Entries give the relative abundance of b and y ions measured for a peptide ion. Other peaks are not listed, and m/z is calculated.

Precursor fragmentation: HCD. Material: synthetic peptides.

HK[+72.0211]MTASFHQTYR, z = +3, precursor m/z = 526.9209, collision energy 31
(175.119 96) y1
(235.115 97) b3++
(285.639 12) b4++
(321.157 11) b5++
(338.182 80) y2
(352.677 69) y5++
(364.673 4) b6++
(438.208 5) b7++
(439.230 30) y3
(469.223 4) b3
(505.246 17) y8++
(555.770 19) y9++
(567.289 100) y4
(570.270 5) b4
(621.290 17) b10++
(621.290 17) y10++
(641.308 12) b5
(702.822 2) b11++
(704.347 40) y5
(721.348 12) y11++
(728.340 14) b6
(851.416 3) y6
(875.408 23) b7
(938.448 23) y7
(1009.485 10) y8
(1012.467 3) b8
(1110.533 5) y9
(1241.573 4) y10

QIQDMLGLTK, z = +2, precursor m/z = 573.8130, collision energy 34
(147.113 42) y1
(242.150 24) b2
(248.160 87) y2
(361.245 18) y3
(370.208 3) b3
(418.266 100) y4
(485.235 3) b4
(531.350 59) y5
(662.391 53) y6
(777.417 96) y7
(905.476 86) y8
(1018.560 9) y9

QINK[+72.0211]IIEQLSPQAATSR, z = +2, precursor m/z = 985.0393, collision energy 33
(175.119 14) y1
(242.150 12) b2
(262.151 8) y2
(356.193 25) b3
(363.199 9) y3
(434.236 14) y4
(505.273 7) y5
(556.309 34) b4
(669.393 8) b5
(730.384 62) y7
(817.416 72) y8
(911.520 5) b7
(930.500 37) y9
(1058.559 43) y10
(1187.601 79) y11
(1300.686 100) y12
(1413.770 36) y13
(1613.886 6) y14
(1727.929 13) y15

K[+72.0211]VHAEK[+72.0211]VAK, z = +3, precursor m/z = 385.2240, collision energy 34
(147.113 100) y1
(159.113 24) y3++
(218.150 68) y2
(300.192 22) b2
(317.218 28) y3
(419.227 13) b6++
(427.740 57) y7++
(437.251 59) b3
(508.288 29) b4
(517.334 21) y4
(637.330 62) b5
(646.377 13) y5
(717.414 48) y6
(837.446 26) b6

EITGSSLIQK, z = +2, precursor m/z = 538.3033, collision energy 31
(147.113 100) y1
(243.134 20) b2
(275.171 33) y2
(338.205 1) y6++
(344.182 2) b3
(388.255 22) y3
(417.240 3) y8++
(501.340 6) y4
(575.267 1) b6
(588.372 20) y5
(675.404 22) y6
(688.351 4) b7
(732.425 30) y7
(833.473 70) y8
(946.557 1) y9

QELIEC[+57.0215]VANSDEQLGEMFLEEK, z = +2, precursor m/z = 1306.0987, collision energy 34
(147.113 12) y1
(258.108 89) b2
(276.155 24) y2
(371.193 100) b3
(405.198 17) y3
(518.282 43) y4
(665.350 20) y5
(796.391 26) y6
(925.434 10) y7
(982.455 42) y8
(1095.539 19) y9

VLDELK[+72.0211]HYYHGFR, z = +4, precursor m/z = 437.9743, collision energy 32
(175.119 21) y1
(213.160 24) b2
(227.115 1) y5+++
(258.638 33) y4++
(322.187 5) y2
(327.156 3) y7+++
(328.187 1) b3
(340.169 9) y5++
(379.209 62) y3
(393.861 10) y8+++
(421.701 18) y6++
(431.556 21) y9+++
(457.229 1) b4
(474.570 11) y10+++
(490.230 100) y7++
(512.913 76) y11+++
(516.268 43) y4
(550.607 34) y12+++
(590.288 82) y8++
(617.311 4) b9++
(646.830 49) y9++
(679.331 33) y5
(711.352 42) y10++
(714.351 1) b11++
(768.865 77) y11++
(842.394 36) y6
(979.453 33) y7
(1179.569 3) y8
(1292.653 1) y9

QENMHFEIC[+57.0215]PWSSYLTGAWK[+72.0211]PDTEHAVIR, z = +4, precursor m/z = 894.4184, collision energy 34
(175.119 19) y1
(288.203 7) y2
(387.271 3) y3
(458.309 3) y4
(519.272 7) y9++
(595.367 4) y5
(619.330 9) y10++
(640.251 4) b5
(712.370 3) y11++
(776.399 2) y13++
(787.319 3) b6
(825.458 12) y7
(849.409 2) y21+++
(916.362 5) b7
(940.485 4) y8
(1029.446 7) b8
(1037.537 100) y9
(1040.948 7) b17++
(1237.654 15) y10
(1423.733 10) y11
(1551.791 7) y13
(1652.839 3) y14

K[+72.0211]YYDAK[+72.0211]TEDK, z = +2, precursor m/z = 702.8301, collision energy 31
(147.113 68) y1
(364.187 44) b2
(391.182 13) y3
(492.230 34) y4
(507.743 2) b7++
(521.240 5) y8++
(527.250 30) b3
(642.277 7) b4
(692.346 11) y5
(713.314 4) b5
(763.383 27) y6
(878.410 39) y7
(913.430 1) b6
(1041.474 100) y8
(1143.520 3) b8
(1204.537 30) y9